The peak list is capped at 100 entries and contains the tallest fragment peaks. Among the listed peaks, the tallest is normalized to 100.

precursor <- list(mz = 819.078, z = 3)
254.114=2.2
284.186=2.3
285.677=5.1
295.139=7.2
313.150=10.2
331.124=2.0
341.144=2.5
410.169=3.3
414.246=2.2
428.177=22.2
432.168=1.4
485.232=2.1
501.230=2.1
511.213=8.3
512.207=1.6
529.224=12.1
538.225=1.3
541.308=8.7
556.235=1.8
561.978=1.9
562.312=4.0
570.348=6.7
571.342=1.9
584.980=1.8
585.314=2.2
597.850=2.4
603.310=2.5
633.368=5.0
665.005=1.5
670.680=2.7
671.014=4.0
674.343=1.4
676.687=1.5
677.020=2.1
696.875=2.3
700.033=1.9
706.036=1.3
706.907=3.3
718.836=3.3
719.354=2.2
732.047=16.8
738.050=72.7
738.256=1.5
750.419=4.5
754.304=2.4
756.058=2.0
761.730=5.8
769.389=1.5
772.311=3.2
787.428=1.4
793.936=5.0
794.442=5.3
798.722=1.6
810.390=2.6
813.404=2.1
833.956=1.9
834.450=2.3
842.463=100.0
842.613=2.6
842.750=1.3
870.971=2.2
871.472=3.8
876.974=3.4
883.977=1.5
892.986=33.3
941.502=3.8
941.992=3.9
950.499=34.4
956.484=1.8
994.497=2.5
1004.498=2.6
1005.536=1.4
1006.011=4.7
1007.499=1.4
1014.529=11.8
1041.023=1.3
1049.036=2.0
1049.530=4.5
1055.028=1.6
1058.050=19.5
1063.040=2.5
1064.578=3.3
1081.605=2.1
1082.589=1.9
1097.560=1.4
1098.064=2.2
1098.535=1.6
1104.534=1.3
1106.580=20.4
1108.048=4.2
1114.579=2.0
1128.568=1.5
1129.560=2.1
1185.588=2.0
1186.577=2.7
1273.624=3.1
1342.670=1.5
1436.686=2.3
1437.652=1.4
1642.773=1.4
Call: DGAPSQDTPSSFALPVVTDRPAAR [99%]
Modifications: none; Molecular formula: C105H167N31O37; Theoretical neutral mass: 2454.2139 Da; Cleavages seen: 15 of 23; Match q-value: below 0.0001; Protein's organism: Myxococcus xanthus; Measured neutral mass: 2454.212 Da; Stretches of unproven order: D1-G2, P15-D19, P21-R24
Fragment ions:
y(5) 2+	285.677
a(4)	313.150
internal-SQD	331.124
b(4)	341.144
b(5)-H2O	410.169
y(4)	414.246
b(5)	428.177
internal-PSQDT	529.224
b(6)-H2O	538.225
y(10) 2+	541.308
b(6)	556.235
y(5)	570.348
y(11) 2+	597.850
internal-PSSFAL	603.310
y(12) 2+	633.368
y(13) 2+	706.907
y(21) 3+	738.050
y(14) 2+	750.419
b(8)-H2O	754.304
y(22) 3+	761.730
y(7)-NH3	769.389
b(8)	772.311
y(15) 2+	793.936
y(15) 2+ isotope	794.442
precursor-NH3 3+	813.404
y(16)-NH3 2+	833.956
y(16) 2+	842.463
y(17)-H2O 2+	883.977
y(17) 2+	892.986
y(18)-H2O 2+	941.502
y(18)-NH3 2+	941.992
y(18) 2+	950.499
y(19)-NH3 2+	1006.011
y(19) 2+	1014.529
y(20)-H2O 2+	1049.036
y(20)-NH3 2+	1049.530
y(20) 2+	1058.050
y(10)-NH3	1064.578
y(10)	1081.605
y(21)-H2O 2+	1097.560
y(21)-NH3 2+	1098.064
y(21) 2+	1106.580

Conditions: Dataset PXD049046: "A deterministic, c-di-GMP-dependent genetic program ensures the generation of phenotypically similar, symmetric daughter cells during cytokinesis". Taxon: Myxococcus xanthus. Sample details: material: cells; treatment: biotin 100 µM and cephalexin 35 µg/ml; time: 4 h; medium: 1% CTT liquid medium; extract: streptavidin enrichment of biotinylated proteins, on-bead tryptic digest. Protease used: trypsin. Fragment spectra were generated by HCD and measured on Orbitrap Exploris 480.